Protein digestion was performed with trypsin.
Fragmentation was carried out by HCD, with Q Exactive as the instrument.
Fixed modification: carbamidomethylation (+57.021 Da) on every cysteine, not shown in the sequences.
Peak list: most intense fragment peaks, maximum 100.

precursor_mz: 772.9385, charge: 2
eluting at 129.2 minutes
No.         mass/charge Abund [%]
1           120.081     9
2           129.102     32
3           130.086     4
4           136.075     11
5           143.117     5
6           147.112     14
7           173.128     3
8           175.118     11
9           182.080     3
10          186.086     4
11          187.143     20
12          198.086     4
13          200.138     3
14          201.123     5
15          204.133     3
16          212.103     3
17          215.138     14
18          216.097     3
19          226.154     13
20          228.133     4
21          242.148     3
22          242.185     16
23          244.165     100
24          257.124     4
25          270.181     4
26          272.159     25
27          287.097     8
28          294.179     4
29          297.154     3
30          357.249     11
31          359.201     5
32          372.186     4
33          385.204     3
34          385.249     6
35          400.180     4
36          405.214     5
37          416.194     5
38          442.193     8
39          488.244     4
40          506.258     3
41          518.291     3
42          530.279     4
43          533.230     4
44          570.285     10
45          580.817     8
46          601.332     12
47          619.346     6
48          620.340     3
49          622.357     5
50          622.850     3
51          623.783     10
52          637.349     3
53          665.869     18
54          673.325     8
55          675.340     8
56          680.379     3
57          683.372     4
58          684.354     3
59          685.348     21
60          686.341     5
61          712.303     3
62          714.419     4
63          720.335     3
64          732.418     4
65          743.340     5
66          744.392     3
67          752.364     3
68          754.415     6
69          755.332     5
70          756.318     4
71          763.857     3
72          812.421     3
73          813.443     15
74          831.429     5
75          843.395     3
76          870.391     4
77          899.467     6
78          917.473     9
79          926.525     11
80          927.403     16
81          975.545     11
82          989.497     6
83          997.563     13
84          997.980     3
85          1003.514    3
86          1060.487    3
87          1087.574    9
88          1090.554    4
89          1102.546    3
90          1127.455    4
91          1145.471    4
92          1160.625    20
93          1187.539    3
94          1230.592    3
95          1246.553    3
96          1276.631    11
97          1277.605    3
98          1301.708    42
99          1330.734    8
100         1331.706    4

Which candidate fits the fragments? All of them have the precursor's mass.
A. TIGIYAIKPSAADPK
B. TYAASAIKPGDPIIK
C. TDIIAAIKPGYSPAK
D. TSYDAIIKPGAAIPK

A; TIGIYAIKPSAADPK.

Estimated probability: 0.99
Labelled peaks:
147.112 → y1
244.165 → y2
685.348 → y7
813.443 → y8
926.525 → y9
997.563 → y10
1160.625 → y11
580.817 → y11(2+)
1330.734 → y13
665.869 → y13(2+)
215.138 → b2
272.159 → b3
619.346 → b6
1301.708 → b13
129.102 → y1-18
130.086 → y1-17
226.154 → y2-18
570.285 → y6-18
601.332 → b6-18
714.419 → b7-18
187.143 → a2
242.185 → int(IK)
405.214 → int(GIYA)
442.193 → int(PSAAD)
136.075 → immonium Y